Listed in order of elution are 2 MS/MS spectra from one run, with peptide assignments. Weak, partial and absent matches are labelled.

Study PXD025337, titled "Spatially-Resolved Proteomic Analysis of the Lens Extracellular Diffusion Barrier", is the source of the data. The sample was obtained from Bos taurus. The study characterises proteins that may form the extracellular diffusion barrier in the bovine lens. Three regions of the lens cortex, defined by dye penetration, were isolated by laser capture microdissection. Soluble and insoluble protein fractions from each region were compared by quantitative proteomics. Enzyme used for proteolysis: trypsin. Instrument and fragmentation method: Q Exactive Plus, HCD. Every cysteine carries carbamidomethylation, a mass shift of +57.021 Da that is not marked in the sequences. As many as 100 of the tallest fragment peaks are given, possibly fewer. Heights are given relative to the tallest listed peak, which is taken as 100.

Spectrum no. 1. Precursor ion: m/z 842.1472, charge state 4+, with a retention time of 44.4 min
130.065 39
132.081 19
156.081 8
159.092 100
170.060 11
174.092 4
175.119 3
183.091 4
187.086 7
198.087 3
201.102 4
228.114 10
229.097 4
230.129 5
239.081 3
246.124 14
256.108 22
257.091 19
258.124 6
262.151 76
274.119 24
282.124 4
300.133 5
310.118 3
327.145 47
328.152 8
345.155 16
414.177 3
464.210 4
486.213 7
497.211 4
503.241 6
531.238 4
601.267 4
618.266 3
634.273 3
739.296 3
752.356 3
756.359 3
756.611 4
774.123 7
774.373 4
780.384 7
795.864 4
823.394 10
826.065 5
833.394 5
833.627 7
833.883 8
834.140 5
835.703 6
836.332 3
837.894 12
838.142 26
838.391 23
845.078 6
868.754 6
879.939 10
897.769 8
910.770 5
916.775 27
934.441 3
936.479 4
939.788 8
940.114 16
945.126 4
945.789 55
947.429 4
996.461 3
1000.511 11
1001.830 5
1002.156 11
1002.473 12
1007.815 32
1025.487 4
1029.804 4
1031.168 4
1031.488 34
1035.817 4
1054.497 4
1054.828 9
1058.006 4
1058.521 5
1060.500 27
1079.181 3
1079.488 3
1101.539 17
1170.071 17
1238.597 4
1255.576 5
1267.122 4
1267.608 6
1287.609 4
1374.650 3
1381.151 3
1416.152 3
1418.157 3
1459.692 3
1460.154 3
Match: WSAWSGSAGHHSDQLLSFRPVLCANHSDSR
P(correct): 0.99
Molecular formula: C145H213N47O45S
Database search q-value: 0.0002
Measured neutral mass: 3364.560 Da
Explained peaks:
159.09 Imm-W
175.12 y1
230.13 internal AW-CO
246.12 a2
256.11 b2-H2O
258.12 internal AW
262.15 y2
274.12 b2
327.15 b3-H2O
345.16 b3
464.21 y4
503.24 a4
531.24 b4
601.27 y5
618.27 b5
739.30 b14-NH3 2+
780.38 y20 3+
823.39 y14 2+
826.07 y21 3+
837.89 p-NH3 4+
838.14 p-NH3 4+ isotope
838.39 p-NH3 4+ 2nd isotope
845.08 y22 3+
868.75 y23 3+
879.94 y15 2+
897.77 y24 3+
916.78 y25 3+
936.48 y16 2+
945.79 y26 3+
1000.51 y17 2+
1007.82 y27 3+
1031.49 y28 3+
1060.50 y29 3+
1101.54 y19 2+
1170.07 y20 2+
1238.60 y21 2+
1255.58 y11
1267.12 y22 2+
1374.65 y25 2+
1418.16 y26 2+

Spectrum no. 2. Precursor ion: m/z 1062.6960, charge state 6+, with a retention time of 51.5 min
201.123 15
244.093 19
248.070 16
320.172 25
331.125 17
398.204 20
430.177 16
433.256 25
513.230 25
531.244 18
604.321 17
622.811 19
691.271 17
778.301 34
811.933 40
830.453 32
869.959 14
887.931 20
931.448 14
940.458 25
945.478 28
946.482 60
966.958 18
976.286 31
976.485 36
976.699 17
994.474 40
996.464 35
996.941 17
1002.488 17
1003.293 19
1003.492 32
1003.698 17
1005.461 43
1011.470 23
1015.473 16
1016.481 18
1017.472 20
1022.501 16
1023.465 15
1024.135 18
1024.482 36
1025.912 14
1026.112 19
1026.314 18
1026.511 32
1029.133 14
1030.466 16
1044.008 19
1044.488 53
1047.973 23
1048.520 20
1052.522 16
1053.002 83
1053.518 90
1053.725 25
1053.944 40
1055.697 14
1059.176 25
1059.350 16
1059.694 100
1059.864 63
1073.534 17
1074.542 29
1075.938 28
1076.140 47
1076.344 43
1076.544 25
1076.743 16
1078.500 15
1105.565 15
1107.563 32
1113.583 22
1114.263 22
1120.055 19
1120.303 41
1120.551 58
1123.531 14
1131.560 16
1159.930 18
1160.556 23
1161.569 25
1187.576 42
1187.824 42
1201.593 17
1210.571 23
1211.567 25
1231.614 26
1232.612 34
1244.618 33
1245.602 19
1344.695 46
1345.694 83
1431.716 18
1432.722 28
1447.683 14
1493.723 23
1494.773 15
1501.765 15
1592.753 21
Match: not identified
Measured neutral mass: 6370.132 Da